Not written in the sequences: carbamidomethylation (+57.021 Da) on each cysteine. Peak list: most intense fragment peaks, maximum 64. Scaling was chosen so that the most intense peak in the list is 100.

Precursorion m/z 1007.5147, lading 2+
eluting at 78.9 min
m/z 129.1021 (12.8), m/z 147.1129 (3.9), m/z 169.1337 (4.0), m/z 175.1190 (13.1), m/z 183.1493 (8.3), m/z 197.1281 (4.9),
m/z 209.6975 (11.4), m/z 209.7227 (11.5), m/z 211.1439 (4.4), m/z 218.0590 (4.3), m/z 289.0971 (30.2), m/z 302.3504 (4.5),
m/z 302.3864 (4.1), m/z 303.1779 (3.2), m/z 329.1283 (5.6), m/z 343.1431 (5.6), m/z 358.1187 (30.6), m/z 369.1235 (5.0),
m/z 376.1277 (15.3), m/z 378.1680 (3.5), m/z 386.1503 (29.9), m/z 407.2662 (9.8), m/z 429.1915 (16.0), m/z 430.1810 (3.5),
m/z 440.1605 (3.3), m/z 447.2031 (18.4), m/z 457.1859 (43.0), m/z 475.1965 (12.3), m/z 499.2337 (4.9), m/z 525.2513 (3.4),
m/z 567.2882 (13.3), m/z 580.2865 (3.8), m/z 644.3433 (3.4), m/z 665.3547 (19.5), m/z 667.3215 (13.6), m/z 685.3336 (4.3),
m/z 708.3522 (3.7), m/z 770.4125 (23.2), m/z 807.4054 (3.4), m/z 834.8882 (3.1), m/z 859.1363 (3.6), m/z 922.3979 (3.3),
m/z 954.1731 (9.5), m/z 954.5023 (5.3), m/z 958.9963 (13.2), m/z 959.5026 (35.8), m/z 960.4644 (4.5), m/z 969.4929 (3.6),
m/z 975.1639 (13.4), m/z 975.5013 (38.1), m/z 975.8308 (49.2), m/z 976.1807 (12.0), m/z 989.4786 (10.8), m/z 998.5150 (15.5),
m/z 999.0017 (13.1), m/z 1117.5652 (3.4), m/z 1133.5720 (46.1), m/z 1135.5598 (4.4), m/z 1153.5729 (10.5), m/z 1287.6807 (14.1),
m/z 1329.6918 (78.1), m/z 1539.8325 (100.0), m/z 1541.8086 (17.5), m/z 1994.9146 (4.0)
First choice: CGASVPIPVPTQVQNYQR [0.99]
Modifications: only the fixed ones
Formula: C87H140N26O27S
Matched intensity: 58%
Protein: Serine/threonine-protein kinase ULK1 (ULK1, O75385)
Residues: 426-443
Protein's organism: Homo sapiens
Neutral mass: 2013.015 Da
Residues whose order the peaks leave open: C1-G2, P6-I7, P8-V9, P10-Q12, N15-Y16
Matched peaks: y1 = 175.1190, y2 = 303.1779, y4 = 580.2865, y5 = 708.3522, y6 = 807.4054, y9 = 1133.5720, y9(2+) = 567.2882, y11 = 1329.6918, y11(2+) = 665.3547, y13 = 1539.8325, y13(2+) = 770.4125, b2 = 218.0590, b3 = 289.0971, b4 = 376.1277, b5 = 475.1965, b7 = 685.3336, b4-H2O = 358.1187, b5-H2O = 457.1859, b7-H2O = 667.3215, a5 = 447.2031, precursor-H2O(2+) = 998.5150, precursor-NH3(2+) = 999.0017, int(VP-CO) = 169.1337, int(PI-CO) = 183.1493, int(VP) = 197.1281, int(PI) = 211.1439, int(VPIP) = 407.2662

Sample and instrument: Sample from Homo sapiens. Experimental condition: material: cultured breast cancer cells. The protein sample was treated with trypsin for digestion. MS/MS fragmentation: HCD.